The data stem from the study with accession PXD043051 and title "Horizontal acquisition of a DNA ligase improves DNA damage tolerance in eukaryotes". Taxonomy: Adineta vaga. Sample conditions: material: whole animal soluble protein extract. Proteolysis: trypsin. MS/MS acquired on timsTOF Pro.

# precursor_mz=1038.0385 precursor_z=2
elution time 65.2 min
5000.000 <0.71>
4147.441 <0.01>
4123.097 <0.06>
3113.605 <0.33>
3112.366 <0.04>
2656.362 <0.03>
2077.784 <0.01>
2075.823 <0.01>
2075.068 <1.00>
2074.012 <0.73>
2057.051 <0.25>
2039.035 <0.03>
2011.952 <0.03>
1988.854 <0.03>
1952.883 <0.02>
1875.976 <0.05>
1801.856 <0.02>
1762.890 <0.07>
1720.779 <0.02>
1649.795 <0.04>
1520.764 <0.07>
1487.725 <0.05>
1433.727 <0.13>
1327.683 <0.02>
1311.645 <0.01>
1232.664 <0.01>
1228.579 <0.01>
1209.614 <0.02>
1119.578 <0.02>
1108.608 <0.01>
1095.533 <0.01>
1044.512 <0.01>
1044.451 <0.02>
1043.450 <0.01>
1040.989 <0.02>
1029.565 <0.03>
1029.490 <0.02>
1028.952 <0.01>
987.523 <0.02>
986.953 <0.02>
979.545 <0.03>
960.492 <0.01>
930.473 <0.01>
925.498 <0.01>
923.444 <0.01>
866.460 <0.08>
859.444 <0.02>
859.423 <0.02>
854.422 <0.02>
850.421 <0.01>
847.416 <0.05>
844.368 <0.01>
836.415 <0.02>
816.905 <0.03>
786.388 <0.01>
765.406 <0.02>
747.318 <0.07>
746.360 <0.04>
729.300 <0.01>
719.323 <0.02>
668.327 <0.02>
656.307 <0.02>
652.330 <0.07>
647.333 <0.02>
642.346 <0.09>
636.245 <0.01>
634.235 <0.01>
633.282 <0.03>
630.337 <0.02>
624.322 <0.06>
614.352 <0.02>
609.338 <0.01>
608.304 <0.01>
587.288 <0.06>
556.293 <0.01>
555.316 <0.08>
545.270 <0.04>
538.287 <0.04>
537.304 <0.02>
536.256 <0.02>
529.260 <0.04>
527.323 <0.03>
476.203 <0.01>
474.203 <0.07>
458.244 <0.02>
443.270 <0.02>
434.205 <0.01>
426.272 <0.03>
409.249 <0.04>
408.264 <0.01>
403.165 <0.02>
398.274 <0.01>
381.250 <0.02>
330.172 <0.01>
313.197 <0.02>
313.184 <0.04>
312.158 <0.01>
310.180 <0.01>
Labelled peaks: 310.18 -> y2 +YK, 409.25 -> y3 +V, 538.29 -> y4 +E, 652.33 -> y5 +N, 765.41 -> y6 +L, 866.46 -> y7 +T, 979.55 -> y8 +L, 1433.73 -> y12, 1520.76 -> y13 +S, 1649.80 -> y14 +E, 1762.89 -> y15 +I, 1875.98 -> y16 +I, 313.18 -> b3 +QAI, 426.27 -> b4 +I, 555.32 -> b5 +E, 642.35 -> b6 +S, 854.42 -> b8 +PD, 1209.61 -> b11 +NQL, 816.91 -> y14-NH3²⁺, 408.26 -> b4-H2O, 537.30 -> b5-H2O, 836.42 -> b8-H2O, 398.27 -> a4, 527.32 -> a5, 614.35 -> a6, 2075.07 -> prec
Peptide: QAIIESPDNQLTLNEVYK (prob. 99%)
Mods: none
Share of listed intensity explained: 37%
Bond coverage: 13 of 17
Residues the ladder does not order: Q1-A2, P7-D8, N9-Q10, Y17-K18